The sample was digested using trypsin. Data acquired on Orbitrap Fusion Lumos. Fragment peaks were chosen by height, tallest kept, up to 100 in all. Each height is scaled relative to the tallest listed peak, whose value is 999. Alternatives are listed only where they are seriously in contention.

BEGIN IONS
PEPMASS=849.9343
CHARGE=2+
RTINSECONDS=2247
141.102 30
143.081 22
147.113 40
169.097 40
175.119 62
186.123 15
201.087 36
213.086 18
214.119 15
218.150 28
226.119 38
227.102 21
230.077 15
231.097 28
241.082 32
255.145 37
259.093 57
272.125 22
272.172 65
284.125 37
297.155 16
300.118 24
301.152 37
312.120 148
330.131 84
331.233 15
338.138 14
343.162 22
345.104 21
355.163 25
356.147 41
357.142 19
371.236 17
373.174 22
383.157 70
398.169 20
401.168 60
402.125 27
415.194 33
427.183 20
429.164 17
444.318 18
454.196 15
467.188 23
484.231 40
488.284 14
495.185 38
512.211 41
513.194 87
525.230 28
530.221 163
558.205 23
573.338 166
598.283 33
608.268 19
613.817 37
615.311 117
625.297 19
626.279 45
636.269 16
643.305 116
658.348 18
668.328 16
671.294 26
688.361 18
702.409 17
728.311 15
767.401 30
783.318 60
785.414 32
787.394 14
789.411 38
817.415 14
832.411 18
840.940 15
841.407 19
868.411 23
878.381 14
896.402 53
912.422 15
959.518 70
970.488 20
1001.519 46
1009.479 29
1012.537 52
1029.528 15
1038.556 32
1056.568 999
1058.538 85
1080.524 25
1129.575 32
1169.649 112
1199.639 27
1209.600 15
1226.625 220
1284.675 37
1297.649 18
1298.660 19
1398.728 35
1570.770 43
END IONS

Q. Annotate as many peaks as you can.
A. 1056.568 [y(10)] | 573.338 [y(5)] | 530.221 [b(5)] | 615.311 [a(6)] | 643.305 [b(6)] | 1169.649 [y(11)] | 513.194 [b(5)-NH3] | 959.518 [y(9)] | 272.172 [y(2)] | 175.119 [y(1)] | 626.279 [b(6)-NH3] | 1570.770 [y(15)] | 512.211 [b(5)-H2O] | 169.097 [b(2)-NH3] | 789.411 [y(7)] | 301.152 [b(3)] | 255.145 [y(2)-NH3] | 284.125 [b(3)-NH3] | 1284.675 [y(12)] | 1398.728 [y(13)] | 415.194 [b(4)] | 1038.556 [y(10)-H2O] | 402.125 [int(GDND)] | 343.162 [int(NDI)] | 345.104 [int(DND)] | 398.169 [b(4)-NH3] | 625.297 [b(6)-H2O] | 688.361 [y(6)] | 371.236 [y(3)] | 230.077 [int(DN)] | 840.940 [precursor-H2O^2] | 186.123 [b(2)]

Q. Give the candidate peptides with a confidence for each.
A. KGDNDIPGLTDTTVPR
ID confidence: 99%